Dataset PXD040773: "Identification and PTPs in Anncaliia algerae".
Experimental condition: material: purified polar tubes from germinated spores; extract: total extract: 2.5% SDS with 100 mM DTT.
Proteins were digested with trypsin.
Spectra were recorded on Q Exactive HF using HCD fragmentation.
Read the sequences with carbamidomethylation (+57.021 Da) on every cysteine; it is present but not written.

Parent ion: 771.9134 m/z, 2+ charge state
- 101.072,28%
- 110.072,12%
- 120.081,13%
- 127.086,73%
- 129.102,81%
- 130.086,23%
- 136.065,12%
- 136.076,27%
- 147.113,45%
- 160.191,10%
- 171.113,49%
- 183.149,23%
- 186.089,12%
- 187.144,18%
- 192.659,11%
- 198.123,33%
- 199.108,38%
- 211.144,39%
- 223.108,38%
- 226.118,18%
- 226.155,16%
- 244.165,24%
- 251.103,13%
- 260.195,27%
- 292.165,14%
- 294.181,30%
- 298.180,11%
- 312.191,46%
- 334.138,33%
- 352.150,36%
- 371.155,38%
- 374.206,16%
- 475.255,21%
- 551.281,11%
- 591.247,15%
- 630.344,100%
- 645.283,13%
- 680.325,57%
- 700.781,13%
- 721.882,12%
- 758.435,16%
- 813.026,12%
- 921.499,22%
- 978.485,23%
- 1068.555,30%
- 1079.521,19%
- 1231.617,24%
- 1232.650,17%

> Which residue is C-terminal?
That is lysine (K).

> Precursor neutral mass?
The neutral mass is 1541.812 Da, from (m/z − 1.00728) × 2.

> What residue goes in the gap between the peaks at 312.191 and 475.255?
Observed 163.064, residue mass 163.063, matched to tyrosine (Y).

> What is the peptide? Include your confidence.
TPLYFYKPGTDLK
Reliability: 0.99

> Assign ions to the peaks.
y6 630.344
y1-H2O 129.102
a2 171.113
b3 312.191
y1 147.113
b2 199.108
internal PGTD 371.155
y9 1068.555
b3-H2O 294.181
imm(Y) 136.076
y2 260.195
y10 1231.617
y1-NH3 130.086
y8 921.499
b4 475.255
y7 758.435
internal PLY 374.206
imm(F) 120.081